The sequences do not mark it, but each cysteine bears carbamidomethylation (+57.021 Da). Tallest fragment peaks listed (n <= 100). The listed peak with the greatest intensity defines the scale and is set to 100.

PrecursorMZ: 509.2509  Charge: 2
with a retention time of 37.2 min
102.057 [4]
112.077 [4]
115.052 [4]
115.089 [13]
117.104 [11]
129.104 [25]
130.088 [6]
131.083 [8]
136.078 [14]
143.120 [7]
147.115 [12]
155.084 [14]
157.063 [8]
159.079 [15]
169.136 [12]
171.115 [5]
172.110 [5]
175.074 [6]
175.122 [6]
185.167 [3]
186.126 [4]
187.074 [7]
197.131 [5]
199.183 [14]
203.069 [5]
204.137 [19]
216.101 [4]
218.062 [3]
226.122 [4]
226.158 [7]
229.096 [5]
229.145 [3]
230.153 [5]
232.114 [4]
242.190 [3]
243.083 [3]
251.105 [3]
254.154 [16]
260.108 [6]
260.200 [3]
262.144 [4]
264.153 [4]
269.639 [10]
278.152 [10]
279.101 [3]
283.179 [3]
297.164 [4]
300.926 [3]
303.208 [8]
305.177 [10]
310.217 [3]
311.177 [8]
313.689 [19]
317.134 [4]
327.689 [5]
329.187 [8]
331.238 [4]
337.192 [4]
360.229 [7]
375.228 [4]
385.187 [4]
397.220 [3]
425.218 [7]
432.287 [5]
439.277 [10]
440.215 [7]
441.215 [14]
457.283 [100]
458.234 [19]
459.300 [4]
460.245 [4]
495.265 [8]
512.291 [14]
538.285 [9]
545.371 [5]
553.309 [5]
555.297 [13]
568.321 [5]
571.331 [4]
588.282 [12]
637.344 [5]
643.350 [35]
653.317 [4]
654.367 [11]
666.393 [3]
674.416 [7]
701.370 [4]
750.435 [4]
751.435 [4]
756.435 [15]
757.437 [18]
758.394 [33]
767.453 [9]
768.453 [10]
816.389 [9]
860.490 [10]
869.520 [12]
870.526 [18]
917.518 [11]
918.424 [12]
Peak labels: 136.078 [imm. Y] | 175.122 [y1] | 232.114 [a2] | 260.108 [b2] | 317.134 [b3] | 425.218 [y3] | 588.282 [y4] | 701.370 [y5] | 758.394 [y6] | 918.424 [y7]
Best hit: VCGLYSYR
Probability correct: 90%
Modified residues: only the fixed ones; Chemical formula: C45H68N12O13S; Theoretical neutral mass: 1016.4750 Da; Precursor mass error: +12.1 ppm; Explained intensity: 11%; Protein: Heme ABC transporter ATP-binding protein (CKN69_06920, A0A7Z8G5A4); Residues: 423-430; Measured neutral mass: 1016.487 Da; Order taken from the database: S6-Y7
Likely co-fragmented peptide: TGGEELTALK, 2+, precursor 509.78. Ions: 147.115 [y1] | 159.079 [b2] | 216.101 [b3] | 260.200 [y2] | 331.238 [y3] | 432.287 [y4] | 545.371 [y5] | 674.416 [y6]

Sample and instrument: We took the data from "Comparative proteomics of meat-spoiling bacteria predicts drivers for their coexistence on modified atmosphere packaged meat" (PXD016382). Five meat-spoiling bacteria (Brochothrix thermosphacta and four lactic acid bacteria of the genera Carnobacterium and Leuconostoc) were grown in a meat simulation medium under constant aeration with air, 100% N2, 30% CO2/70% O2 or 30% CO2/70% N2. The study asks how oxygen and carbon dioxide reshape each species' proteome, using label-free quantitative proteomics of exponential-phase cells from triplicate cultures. Sample conditions: material: bacterial cells; medium: meat simulation medium; time: exponential growth phase. The proteins underwent trypsin digestion. Fragmentation: HCD; instrument: Q Exactive HF-X.